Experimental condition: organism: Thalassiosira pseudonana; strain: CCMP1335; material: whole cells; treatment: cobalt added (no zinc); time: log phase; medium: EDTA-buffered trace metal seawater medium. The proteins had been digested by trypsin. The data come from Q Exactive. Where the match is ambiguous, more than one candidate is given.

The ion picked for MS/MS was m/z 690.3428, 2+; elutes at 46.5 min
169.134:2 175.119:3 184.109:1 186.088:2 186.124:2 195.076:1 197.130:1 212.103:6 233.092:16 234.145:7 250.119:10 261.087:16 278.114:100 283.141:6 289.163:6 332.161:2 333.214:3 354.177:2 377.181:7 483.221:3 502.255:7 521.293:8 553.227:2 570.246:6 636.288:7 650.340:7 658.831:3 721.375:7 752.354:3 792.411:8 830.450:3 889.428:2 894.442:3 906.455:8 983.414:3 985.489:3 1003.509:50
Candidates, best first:
1. YNVPNAAESTVSK	99%
Mods: none; Matched intensity: 82%; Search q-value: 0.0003; From protein: Aminotransferase (THAPSDRAFT_bd1806, B8LE80); Precursor neutral mass: 1378.671 Da
Fragment matches: 234.145 -> y2, 333.214 -> y3, 521.293 -> y5, 650.340 -> y6, 721.375 -> y7, 792.411 -> y8, 906.455 -> y9, 1003.509 -> y10, 502.255 -> y10^2, 278.114 -> b2, 377.181 -> b3, 889.428 -> y9-17, 985.489 -> y10-18, 261.087 -> b2-17, 250.119 -> a2, 169.134 -> VP-28 internal, 184.109 -> PN-28 internal, 186.088 -> NA internal, 197.130 -> VP internal, 212.103 -> PN internal, 283.141 -> PNA internal, 354.177 -> PNAA internal, 483.221 -> PNAAE internal